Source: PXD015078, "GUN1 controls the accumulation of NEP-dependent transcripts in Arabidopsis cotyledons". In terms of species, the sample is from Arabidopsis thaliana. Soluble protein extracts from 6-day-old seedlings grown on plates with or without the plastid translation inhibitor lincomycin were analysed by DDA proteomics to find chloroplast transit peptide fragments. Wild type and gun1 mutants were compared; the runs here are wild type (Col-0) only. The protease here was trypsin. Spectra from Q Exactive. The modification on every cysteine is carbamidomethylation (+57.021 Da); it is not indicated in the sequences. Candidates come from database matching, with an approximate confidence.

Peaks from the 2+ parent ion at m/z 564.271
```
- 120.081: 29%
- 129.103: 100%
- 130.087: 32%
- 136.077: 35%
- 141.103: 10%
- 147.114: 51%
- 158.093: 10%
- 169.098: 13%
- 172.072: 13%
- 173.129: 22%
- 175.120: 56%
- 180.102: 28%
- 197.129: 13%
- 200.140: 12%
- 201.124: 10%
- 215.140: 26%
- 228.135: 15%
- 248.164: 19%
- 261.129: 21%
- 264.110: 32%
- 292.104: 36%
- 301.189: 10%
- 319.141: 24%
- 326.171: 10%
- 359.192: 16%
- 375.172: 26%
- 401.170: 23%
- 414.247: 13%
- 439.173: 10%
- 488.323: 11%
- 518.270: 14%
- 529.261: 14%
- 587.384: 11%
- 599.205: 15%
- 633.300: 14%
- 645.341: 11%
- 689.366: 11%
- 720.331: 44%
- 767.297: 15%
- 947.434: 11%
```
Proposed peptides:
1) D(-h2o)GHFCPALTK 0.85
Formula: C50H74N14O14S
Monoisotopic mass: 1126.5230 Da
Explained intensity: 39%
Precursor neutral mass: 1126.527 Da
Marked peaks: 129.10 -> y1-H2O, 147.11 -> y1, 292.10 -> b3, 264.11 -> a3, 130.09 -> y1-NH3, 120.08 -> F immonium, 248.16 -> y2, 767.30 -> b7, 599.21 -> b5, 689.37 -> y6, 439.17 -> b4